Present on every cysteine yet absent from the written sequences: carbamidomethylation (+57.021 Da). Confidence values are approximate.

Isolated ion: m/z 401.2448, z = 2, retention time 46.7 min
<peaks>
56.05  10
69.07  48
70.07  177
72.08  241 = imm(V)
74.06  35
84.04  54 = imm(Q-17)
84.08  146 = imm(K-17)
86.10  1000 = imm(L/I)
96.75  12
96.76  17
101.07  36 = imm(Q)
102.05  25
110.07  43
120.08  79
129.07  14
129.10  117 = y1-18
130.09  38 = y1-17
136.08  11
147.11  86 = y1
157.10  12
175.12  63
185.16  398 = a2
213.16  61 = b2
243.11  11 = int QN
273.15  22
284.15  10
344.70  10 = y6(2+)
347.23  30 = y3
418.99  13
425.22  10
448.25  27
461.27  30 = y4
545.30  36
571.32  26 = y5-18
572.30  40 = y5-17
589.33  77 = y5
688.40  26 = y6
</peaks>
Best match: IVQNSLK (confident, 99%)
Modified residues: none
Molecular formula: C35H64N10O11
Precursor mass error: -0.7 ppm
Bond coverage: 5 of 6
Order not fixed by the main ion series: S5-L6

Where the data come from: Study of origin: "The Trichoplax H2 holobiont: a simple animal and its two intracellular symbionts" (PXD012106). Species: Trichoplax sp. H2. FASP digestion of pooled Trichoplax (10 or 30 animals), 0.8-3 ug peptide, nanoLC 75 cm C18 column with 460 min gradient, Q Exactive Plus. Sample details: material: whole animals. Peptides were generated by digestion with trypsin. The experiment used HCD for fragmentation.